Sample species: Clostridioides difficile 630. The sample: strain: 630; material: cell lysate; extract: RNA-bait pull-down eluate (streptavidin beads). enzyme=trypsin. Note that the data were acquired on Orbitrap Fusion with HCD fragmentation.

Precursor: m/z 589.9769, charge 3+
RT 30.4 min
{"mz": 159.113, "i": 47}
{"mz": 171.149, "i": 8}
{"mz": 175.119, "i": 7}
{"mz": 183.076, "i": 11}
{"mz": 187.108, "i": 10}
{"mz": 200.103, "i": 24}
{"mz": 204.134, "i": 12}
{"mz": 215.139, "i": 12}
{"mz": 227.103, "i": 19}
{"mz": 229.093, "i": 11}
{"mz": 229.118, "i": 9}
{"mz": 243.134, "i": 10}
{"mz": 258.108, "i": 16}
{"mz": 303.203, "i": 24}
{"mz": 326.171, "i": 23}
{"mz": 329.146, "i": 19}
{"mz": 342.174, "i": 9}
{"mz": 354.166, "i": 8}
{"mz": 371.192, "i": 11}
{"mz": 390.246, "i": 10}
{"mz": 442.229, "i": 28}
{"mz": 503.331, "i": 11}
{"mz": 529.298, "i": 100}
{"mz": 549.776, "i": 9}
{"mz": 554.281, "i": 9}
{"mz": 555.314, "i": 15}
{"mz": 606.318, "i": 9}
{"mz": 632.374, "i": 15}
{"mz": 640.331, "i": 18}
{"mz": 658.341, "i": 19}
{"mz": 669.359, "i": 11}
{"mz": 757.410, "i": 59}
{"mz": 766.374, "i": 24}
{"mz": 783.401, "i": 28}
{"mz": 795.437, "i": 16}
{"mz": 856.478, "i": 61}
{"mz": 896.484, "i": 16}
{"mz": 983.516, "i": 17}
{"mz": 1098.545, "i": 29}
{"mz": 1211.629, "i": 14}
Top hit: SVQEIIDSTYEISKR (almost certain, 99%)
Modifications: none
Monoisotopic mass: 1766.9050 Da
Explained intensity: 28%
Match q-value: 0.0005
Protein: Protein translocase subunit SecA 2 (secA2, Q183M9)
Position in protein: 682-696
Observed mass: 1766.909 Da
Fragment annotation: {"y1": 175.119, "y3": 390.246, "y4": 503.331, "y5": 632.374, "y6": 795.437, "y7": 896.484, "y8": 983.516, "y9": 1098.545, "y9(2+)": 549.776, "y10": 1211.629, "y10(2+)": 606.318, "b2": 187.108, "a2": 159.113, "QEI internal": 371.192}